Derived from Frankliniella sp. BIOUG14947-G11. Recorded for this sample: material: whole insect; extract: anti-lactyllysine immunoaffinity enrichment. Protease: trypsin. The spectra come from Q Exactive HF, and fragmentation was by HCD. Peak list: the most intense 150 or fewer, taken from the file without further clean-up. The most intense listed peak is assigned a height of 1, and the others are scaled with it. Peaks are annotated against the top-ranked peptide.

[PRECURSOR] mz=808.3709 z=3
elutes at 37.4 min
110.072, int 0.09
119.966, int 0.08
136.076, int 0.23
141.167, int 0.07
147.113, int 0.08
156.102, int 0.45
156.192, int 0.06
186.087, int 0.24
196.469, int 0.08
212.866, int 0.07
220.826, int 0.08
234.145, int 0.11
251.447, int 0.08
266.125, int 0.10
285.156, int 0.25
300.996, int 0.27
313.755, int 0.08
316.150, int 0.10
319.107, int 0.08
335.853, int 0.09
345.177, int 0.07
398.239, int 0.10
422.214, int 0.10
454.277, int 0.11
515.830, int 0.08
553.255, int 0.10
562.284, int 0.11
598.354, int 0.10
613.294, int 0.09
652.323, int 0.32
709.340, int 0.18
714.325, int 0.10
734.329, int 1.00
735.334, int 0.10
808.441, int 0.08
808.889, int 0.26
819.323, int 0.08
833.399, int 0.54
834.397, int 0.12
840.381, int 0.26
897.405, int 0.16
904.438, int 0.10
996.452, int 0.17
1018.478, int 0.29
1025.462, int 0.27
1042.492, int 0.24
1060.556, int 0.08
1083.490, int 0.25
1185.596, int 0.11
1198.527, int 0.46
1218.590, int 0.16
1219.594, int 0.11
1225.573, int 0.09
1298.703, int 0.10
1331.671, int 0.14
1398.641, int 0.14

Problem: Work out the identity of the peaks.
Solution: y1 at 147.113; y2 at 234.145; y5 at 562.284; y7 at 734.329; y8 at 833.399; y9 at 996.452; y10 at 1083.490; y11 at 1198.527; y12 at 1398.641; b2 at 266.125; b4 at 422.214; b5 at 553.255; b6 at 652.323; b7 at 709.340; b8 at 840.381; b9 at 897.405; b10 at 1025.462; b11 at 1225.573; b11²⁺ at 613.294; b13²⁺ at 714.325; y3-NH3 at 345.177; internal QG at 186.087; internal QGV at 285.156; internal K[+72.0211]D at 316.150; immonium H at 110.072; immonium Y at 136.076; y7 iso1 at 735.334; y8 iso1 at 834.397

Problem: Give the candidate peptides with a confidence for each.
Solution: HQGVMVGMGQK[+72.0211]DSYVGDEAQSK, 0.90

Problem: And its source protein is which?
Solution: Actin-5C (LOC113208730, A0A6J1SK61, Frankliniella occidentalis), residues 41 to 62; number of other genes with the same peptide: 2.

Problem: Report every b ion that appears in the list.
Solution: b2, b4, b5, b6, b7, b8, b9, b10, b11 and b13.

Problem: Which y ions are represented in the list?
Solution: y1, y2, y5, y7, y8, y9, y10, y11 and y12.

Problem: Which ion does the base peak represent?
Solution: m/z: 734.329 | Ion: y7 | Description: the last 7 residues (GDEAQSK), charge 1+